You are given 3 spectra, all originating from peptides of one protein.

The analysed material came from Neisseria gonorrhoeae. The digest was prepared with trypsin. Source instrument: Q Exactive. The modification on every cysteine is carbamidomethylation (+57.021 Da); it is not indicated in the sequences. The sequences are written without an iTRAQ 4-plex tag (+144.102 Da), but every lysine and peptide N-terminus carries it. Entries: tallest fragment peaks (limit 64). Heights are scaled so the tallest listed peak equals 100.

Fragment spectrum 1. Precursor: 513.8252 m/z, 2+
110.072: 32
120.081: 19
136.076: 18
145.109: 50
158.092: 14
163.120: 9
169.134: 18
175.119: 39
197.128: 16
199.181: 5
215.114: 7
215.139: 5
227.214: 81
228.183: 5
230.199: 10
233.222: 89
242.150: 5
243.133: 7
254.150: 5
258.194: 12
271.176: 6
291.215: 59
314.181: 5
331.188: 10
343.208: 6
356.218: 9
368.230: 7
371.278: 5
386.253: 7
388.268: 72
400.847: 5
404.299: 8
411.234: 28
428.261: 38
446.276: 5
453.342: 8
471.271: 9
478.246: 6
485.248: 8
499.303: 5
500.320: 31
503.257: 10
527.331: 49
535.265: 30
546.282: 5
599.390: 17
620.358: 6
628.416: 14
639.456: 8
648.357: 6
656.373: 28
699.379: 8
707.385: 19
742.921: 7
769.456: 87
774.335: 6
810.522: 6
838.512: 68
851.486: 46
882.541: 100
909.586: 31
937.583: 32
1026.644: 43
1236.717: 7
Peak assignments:
  145.109 whole tag
  158.092 y1-NH3
  175.119 y1
  215.114 y2-NH3
  230.199 a1
  254.150 int(PVG)
  258.194 b1
  314.181 y3-NH3
  371.278 b2
  411.234 y4-NH3
  428.261 y4
  500.320 b3
  527.331 y5
  599.390 b4
  656.373 y6
  769.456 y7
  1026.644 prec
Candidates, best first: {"ILEVPVGR": "99%"}

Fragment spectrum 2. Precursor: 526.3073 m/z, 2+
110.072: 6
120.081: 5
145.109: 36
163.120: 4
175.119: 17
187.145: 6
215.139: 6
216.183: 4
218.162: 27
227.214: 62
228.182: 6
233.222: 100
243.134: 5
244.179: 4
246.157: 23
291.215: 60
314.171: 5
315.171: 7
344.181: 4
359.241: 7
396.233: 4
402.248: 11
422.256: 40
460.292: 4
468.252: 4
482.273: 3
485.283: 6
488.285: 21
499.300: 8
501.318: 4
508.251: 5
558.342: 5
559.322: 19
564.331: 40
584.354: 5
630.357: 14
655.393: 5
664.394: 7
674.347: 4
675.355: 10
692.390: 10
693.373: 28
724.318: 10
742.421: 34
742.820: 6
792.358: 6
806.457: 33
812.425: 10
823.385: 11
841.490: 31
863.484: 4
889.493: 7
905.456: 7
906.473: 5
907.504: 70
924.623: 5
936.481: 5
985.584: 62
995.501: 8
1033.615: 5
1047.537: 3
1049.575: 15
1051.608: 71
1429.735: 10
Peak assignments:
  145.109 whole tag
  218.162 a1
  246.157 b1
  291.215 y1
  314.171 int(LEA)
  359.241 b2
  422.256 y2
  460.292 a3
  488.285 b3
  559.322 b4
  564.331 y4
  630.357 b5
  675.355 y5-H2O
  693.373 y5
  806.457 y6
  1051.608 prec
Candidates, best first: {"TLEAAMK": "99%"}

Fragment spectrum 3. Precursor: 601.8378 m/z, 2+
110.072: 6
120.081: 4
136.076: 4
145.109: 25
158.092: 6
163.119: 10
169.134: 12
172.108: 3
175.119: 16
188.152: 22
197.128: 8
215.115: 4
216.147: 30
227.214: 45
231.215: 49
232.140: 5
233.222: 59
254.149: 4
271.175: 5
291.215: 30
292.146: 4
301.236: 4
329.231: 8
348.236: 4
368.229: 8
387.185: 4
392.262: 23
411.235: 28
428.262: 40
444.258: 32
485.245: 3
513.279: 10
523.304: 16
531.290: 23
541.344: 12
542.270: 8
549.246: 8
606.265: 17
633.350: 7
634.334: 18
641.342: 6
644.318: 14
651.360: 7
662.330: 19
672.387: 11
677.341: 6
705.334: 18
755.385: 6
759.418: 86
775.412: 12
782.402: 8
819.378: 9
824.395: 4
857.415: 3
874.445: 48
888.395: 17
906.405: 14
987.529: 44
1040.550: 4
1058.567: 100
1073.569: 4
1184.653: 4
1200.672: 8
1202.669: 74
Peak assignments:
  145.109 whole tag
  158.092 y1-NH3
  169.134 int(PV-CO)
  175.119 y1
  188.152 a1
  197.128 int(PV)
  215.115 y2-NH3
  216.147 b1
  232.140 y2
  254.149 int(PVG)
  271.175 y5^2
  301.236 a2
  329.231 b2
  411.235 y4-NH3
  428.262 y4
  444.258 b3
  513.279 b4-H2O
  531.290 b4
  541.344 y5
  634.334 a5
  644.318 b5-H2O
  662.330 b5
  672.387 y6
  759.418 y7
  775.412 b6
  857.415 y8-NH3
  874.445 y8
  987.529 y9
  1202.669 prec
Candidates, best first: {"AIDSMIPVGR": "99%"}
Looks chimeric with: M(ox)QEGVNSLMQMTK (3+, m/z 600.97): y1 291.215, y2 392.262, y3 523.304, b3 549.246, b4 606.265, y4 651.360, b5 705.334, y5 782.402, b6 819.378, b7 906.405

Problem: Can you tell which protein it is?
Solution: ATP synthase subunit alpha (atpA, Q5F4Z2).

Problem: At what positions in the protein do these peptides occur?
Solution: ILEVPVGR (94-101), AIDSMIPVGR (152-161), TLEAAMK (499-505).

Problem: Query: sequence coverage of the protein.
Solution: Residues covered: 25; residues in the protein: 515; coverage: 5%.